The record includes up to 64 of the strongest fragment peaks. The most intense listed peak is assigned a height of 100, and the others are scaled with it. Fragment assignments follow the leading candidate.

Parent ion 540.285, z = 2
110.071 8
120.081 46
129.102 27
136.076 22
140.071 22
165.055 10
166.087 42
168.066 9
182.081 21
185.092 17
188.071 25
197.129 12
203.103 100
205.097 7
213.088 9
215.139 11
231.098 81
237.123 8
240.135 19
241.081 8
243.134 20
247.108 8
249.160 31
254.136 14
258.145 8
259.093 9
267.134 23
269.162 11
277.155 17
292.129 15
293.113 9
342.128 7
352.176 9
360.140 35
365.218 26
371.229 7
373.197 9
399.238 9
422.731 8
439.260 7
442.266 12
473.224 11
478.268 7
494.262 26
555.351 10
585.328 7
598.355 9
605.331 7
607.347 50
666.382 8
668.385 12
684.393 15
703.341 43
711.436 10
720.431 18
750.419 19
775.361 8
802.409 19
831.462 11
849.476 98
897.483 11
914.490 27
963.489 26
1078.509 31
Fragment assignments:
166.09: y1 +F
237.12: y2 +A
365.22: y3 +K
494.26: y4 +E
607.35: y5 +L
720.43: y6 +I
849.48: y7 +E
231.10: b2 +TE
360.14: b3 +E
473.22: b4 +I
914.49: b8
831.46: y7-H2O
213.09: b2-H2O
342.13: b3-H2O
203.10: a2
215.14: internal EI-CO
240.14: internal EK-H2O
241.08: internal EE-H2O
243.13: internal EI
258.15: internal EK
259.09: internal EE
371.23: internal LEK
442.27: internal LEKA
120.08: imm F
Sequence: TEEILEKAF
Confidence: 0.99
Modifications: none
From protein: Heterogeneous nuclear ribonucleoprotein Q (SYNCRIP, O60506)
Protein positions: 350-358
Measured neutral mass: 1078.555 Da
Residues the ladder does not order: T1-E2

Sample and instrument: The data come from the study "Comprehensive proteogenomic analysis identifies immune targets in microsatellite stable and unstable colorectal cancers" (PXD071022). Derived from Homo sapiens. Digestion: none; peptides measured without protease treatment. Spectra were acquired on Orbitrap Ascend.